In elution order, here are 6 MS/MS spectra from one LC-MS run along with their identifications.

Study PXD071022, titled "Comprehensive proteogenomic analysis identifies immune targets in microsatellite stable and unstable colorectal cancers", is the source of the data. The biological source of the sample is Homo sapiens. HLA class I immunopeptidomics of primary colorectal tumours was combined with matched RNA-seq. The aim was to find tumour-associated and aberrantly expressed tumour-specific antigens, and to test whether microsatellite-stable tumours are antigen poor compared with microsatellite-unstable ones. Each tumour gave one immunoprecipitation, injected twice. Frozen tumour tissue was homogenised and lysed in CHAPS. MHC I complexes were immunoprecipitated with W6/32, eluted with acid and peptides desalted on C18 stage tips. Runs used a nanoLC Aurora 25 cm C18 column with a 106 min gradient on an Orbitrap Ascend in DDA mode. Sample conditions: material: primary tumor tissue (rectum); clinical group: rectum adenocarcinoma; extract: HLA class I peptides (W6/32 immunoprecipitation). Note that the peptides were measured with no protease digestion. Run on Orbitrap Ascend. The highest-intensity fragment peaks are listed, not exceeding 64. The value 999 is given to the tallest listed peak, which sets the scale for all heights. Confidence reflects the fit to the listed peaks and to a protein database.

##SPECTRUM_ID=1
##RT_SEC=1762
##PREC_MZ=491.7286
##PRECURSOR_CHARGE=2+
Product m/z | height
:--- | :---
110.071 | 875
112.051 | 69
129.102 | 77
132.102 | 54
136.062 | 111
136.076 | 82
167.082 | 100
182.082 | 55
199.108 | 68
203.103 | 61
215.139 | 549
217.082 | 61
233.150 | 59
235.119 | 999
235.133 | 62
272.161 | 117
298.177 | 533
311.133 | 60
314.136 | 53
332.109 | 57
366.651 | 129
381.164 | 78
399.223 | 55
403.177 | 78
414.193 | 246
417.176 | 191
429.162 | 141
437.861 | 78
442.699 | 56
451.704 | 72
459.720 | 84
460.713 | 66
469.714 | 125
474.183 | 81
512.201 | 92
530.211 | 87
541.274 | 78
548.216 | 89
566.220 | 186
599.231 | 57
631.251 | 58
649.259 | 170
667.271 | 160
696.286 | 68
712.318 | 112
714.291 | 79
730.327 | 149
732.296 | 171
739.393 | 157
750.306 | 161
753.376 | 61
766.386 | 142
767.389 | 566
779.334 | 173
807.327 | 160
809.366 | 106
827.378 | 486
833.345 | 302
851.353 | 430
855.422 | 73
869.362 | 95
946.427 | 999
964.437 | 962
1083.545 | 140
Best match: SEPDPSHTL
Estimated confidence: 0.99
Other possibilities: none close
Formula: C41H63N11O17
Theoretical neutral mass: 981.4403 Da
Residues the ladder does not order: S1-E2, P5-H7
Annotated peaks: 132.102 y1 | 233.150 y2 | 217.082 b2 | 314.136 b3 | 429.162 b4 | 750.306 b7 | 851.353 b8 | 215.139 y2-H2O | 732.296 b7-H2O | 366.651 b7-H2O^2+ | 833.345 b8-H2O | 417.176 b8-H2O^2+ | 110.071 imm. H

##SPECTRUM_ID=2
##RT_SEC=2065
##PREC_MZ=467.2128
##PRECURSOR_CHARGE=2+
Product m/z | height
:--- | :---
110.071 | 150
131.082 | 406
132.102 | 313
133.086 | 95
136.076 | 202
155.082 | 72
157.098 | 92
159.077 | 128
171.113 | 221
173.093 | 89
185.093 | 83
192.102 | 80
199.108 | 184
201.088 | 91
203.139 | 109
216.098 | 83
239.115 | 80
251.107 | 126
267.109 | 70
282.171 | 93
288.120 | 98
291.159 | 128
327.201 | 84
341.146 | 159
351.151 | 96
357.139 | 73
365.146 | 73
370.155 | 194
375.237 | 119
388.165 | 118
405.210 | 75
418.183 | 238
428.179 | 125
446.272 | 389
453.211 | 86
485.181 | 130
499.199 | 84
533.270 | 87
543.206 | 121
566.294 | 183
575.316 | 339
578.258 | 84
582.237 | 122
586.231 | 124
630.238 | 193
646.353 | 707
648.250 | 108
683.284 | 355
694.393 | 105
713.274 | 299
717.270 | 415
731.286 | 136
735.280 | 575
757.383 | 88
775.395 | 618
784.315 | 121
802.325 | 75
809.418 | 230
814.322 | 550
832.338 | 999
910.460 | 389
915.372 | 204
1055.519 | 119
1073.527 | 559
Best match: SPDQSDTAL
Estimated confidence: 0.90
Other possibilities: none close
Formula: C37H60N10O18
Theoretical neutral mass: 932.4087 Da
Residues the ladder does not order: S1-P2, D3-Q4, S5-D6
Annotated peaks: 132.102 y1 | 203.139 y2 | 185.093 b2 | 428.179 b4 | 630.238 b6 | 731.286 b7 | 802.325 b8 | 713.274 b7-H2O | 784.315 b8-H2O | 157.098 a2
Probable co-eluting peptide: SAEAEASRL [z=2] - 159.077 b2 | 288.120 b3 | 375.237 y3 | 446.272 y4 | 575.316 y5 | 646.353 y6 | 775.395 y7

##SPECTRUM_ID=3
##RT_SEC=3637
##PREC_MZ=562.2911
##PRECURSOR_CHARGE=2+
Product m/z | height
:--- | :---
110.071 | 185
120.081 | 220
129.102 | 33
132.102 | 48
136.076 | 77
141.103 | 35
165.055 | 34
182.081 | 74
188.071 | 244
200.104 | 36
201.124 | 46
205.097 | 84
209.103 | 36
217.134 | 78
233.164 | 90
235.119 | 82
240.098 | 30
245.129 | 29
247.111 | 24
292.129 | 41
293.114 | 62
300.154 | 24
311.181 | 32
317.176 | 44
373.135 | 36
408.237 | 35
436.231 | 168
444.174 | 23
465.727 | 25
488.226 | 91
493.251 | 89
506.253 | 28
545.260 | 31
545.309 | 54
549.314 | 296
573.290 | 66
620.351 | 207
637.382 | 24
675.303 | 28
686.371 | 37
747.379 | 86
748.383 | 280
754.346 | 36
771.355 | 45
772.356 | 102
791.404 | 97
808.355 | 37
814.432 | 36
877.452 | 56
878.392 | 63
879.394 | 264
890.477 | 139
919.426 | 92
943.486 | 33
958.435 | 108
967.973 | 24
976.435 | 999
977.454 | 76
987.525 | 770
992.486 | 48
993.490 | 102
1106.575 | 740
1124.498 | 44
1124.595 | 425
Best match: HAAGVLAQEDL
Estimated confidence: 0.90
Other possibilities: none close
Formula: C48H78N14O17
Theoretical neutral mass: 1122.5669 Da
Residues the ladder does not order: H1-A2, A3-V5, Q8-E9
Annotated peaks: 132.102 y1 | 209.103 b2 | 436.231 b5 | 549.314 b6 | 620.351 b7 | 877.452 b9 | 992.486 b10 | 488.226 b10-NH3^2+ | 408.237 a5 | 110.071 imm. H
Probable co-eluting peptide: HPVSREWTL [z=2] - 235.119 b2 | 791.404 y6 | 890.477 y7 | 987.525 y8 | 993.490 b8

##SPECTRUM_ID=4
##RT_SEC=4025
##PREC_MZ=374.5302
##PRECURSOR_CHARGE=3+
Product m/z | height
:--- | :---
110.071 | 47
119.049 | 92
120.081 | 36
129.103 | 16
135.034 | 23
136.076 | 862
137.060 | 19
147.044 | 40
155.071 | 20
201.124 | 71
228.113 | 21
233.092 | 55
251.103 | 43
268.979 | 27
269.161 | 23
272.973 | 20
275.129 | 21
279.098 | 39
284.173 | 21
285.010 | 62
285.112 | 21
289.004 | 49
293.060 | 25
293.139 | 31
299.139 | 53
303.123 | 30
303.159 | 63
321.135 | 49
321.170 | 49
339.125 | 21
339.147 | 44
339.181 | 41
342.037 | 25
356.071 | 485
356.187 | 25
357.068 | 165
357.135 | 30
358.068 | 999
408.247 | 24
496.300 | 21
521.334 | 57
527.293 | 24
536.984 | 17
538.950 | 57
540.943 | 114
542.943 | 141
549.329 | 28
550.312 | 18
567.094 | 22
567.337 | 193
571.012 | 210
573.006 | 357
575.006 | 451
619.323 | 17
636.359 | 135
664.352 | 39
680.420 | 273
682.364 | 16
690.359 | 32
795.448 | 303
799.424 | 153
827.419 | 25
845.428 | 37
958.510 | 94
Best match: YYDLARAHL
Estimated confidence: 0.99
Other possibilities: none close
Formula: C52H76N14O14
Theoretical neutral mass: 1120.5665 Da
Residues the ladder does not order: R6-A7, H8-L9
Annotated peaks: 269.161 y2 | 496.300 y4 | 567.337 y5 | 284.173 y5^2+ | 680.420 y6 | 795.448 y7 | 958.510 y8 | 550.312 y5-NH3 | 299.139 a2 | 110.071 imm. H | 136.076 imm. Y

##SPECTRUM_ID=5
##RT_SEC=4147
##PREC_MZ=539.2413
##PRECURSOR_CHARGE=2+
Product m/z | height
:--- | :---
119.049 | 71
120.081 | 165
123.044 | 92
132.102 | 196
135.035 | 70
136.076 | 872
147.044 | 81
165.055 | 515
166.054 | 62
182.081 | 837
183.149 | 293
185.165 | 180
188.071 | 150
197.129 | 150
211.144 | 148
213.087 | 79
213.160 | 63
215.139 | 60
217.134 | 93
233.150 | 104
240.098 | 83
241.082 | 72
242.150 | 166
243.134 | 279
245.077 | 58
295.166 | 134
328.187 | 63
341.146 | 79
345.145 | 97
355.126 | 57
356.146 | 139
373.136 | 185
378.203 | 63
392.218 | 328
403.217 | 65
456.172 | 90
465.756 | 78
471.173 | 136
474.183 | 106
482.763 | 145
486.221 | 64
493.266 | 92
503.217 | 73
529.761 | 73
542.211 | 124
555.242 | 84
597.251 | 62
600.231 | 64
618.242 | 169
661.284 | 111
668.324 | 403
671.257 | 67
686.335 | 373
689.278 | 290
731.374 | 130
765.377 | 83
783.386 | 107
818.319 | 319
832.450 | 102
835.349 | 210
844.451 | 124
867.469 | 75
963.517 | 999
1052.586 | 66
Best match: FPEEDAEQL
Estimated confidence: 0.99
Other possibilities: none close
Formula: C47H68N10O19
Theoretical neutral mass: 1076.4662 Da
Residues the ladder does not order: F1-E4
Annotated peaks: 132.102 y1 | 503.217 b4 | 618.242 b5 | 689.278 b6 | 818.319 b7 | 242.150 y2-H2O | 243.134 y2-NH3 | 600.231 b5-H2O | 217.134 a2 | 661.284 a6 | 120.081 imm. F

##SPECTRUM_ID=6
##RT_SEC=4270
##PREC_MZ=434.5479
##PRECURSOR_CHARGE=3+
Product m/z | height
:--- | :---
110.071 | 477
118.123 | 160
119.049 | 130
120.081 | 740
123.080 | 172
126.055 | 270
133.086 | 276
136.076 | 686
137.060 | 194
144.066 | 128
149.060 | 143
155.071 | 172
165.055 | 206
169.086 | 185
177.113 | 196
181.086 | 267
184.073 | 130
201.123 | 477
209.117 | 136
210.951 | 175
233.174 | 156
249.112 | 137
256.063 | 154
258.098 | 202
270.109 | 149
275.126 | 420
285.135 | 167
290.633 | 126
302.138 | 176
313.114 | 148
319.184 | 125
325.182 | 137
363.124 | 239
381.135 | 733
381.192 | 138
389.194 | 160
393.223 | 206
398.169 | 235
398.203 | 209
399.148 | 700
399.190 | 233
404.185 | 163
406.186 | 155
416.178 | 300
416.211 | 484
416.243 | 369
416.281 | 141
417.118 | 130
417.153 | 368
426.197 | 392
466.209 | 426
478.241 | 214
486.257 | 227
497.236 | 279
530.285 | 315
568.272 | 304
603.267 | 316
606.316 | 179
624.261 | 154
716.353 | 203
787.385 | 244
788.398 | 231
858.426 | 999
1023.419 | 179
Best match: QSDIAALHHFY
Estimated confidence: 0.99
Other possibilities: none close
Formula: C60H84N16O17
Theoretical neutral mass: 1300.6200 Da
Residues the ladder does not order: Q1-D3, H9-Y11
Annotated peaks: 466.209 y3 | 603.267 y4 | 302.138 y4^2+ | 716.353 y5 | 787.385 y6 | 858.426 y7 | 486.257 y8^2+ | 313.114 b3-H2O | 426.197 b4-H2O | 497.236 b5-H2O | 568.272 b6-H2O | 478.241 b9-H2O^2+ | 393.223 int(AALH) | 110.071 imm. H | 120.081 imm. F | 136.076 imm. Y